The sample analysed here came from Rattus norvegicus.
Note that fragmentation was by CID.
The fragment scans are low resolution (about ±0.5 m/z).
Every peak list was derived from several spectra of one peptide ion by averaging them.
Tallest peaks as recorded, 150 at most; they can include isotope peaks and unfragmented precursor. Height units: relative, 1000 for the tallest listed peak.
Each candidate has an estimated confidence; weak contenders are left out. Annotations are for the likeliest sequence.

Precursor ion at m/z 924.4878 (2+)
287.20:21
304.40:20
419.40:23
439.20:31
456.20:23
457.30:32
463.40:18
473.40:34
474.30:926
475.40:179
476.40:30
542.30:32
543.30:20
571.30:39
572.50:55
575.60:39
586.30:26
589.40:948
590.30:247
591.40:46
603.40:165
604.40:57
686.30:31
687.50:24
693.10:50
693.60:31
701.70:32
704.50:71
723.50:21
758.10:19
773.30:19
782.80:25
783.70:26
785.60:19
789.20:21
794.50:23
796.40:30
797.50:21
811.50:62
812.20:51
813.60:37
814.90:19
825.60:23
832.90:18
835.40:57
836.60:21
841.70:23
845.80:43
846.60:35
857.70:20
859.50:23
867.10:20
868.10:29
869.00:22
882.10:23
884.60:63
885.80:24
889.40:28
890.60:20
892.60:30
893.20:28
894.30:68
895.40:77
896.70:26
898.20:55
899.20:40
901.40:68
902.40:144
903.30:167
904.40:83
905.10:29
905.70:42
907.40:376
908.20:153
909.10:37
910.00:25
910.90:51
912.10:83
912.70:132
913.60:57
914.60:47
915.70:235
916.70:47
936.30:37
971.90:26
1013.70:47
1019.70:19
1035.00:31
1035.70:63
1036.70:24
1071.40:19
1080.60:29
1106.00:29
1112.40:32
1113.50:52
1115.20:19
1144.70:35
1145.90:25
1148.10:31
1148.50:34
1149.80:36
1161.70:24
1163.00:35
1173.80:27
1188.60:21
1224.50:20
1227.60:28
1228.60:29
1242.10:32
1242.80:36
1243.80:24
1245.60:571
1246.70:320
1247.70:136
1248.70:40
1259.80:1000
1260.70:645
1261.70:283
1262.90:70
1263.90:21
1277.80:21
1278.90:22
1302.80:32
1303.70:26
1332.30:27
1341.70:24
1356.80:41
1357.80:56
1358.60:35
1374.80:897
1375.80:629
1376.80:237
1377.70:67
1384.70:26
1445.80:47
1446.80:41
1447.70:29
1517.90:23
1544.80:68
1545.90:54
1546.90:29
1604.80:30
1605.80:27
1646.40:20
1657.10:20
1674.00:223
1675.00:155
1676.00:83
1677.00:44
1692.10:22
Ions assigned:
y4 474.30
y5 +D 589.40
y6 +D 704.50
y7 +M 835.40
y11 1245.60
b5 603.40
b7 +PL 813.60
b8 +V 912.70
b9 +T 1013.70
b10 +M 1144.70
b11 +D 1259.80
b12 +D 1374.80
b13 +A 1445.80
b14 +V 1544.80
b15 +E 1674.00
y2-NH3 287.20
y4-NH3 457.30
b11-NH3 1242.80
b12-H2O 1356.80
b12-NH3 1357.80
a4 419.40
a7 785.60
precursor-H2O++ 915.70
y4 13C 475.40
y5 13C 590.30
b5 13C 604.40
y7 13C 836.60
b8 13C 913.60
b11-NH3 13C 1243.80
y11 13C 1246.70
b11 13C 1260.70
b12 13C 1375.80
b13 13C 1446.80
b14 13C 1545.90
b15 13C 1675.00
Proposed sequence: LIGYRPLVTMDDAVER
Confidence in the match: 99%
Modified residues: none
Molecular formula: C81H134N22O25S
Cleavages seen: 10 of 15
Protein: Sterol-4-alpha-carboxylate 3-dehydrogenase, decarboxylating (Nsdhl, Q5PPL3)
Organism: Rattus norvegicus
Residues whose order the peaks leave open: L1-R5, P6-L7